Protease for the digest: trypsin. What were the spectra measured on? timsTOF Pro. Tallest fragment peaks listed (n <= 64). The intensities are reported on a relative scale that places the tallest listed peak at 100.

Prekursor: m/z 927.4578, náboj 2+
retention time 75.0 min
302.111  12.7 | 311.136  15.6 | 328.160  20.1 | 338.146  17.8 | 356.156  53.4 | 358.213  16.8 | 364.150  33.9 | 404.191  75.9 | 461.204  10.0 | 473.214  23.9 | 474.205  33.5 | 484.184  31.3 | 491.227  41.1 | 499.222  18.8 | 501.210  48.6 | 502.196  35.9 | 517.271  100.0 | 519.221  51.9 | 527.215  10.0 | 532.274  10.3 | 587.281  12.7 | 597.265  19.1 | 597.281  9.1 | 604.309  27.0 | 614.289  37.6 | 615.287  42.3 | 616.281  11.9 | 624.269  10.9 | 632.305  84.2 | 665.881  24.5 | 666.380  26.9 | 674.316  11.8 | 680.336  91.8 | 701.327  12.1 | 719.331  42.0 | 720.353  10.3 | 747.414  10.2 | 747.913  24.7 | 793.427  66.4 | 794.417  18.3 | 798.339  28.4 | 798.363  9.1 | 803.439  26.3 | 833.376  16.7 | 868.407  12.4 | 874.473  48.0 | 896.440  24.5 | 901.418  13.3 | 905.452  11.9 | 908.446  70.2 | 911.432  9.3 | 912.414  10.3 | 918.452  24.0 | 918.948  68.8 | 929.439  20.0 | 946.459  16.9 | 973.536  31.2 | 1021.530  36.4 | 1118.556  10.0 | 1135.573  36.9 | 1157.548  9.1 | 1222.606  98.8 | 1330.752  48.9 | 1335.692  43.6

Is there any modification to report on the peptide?
None.

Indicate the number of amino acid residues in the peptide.
The peptide is 16 residues long.

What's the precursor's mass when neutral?
That works out to 1852.901 Da: (m/z − 1.00728) × 2.

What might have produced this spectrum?
GPNSYLSNLDLYINDR
Assignment confidence: 99%

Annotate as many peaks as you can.
517.271: y4
1222.606: y10
680.336: y5
632.305: b6
404.191: y3
908.446: y7
918.948: p-NH3^2+
793.427: y6
356.156: b4
519.221: b5
501.210: b5-H2O
1335.692: y11
719.331: b7
491.227: a5
614.289: b6-H2O
1135.573: y9
1021.530: y8
502.196: b5-NH3
604.309: a6
918.452: p-H2O^2+
328.160: a4
929.439: b9-NH3
338.146: b4-H2O
946.459: b9
833.376: b8
701.327: b7-H2O
1118.556: y9-NH3
1157.548: b11-NH3

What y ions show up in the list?
y3, y4, y5, y6, y7, y8, y9, y10 and y11.

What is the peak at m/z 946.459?
The peak at m/z 946.459 comes from b9, that is, the first 9 residues (GPNSYLSNL), charge 1+.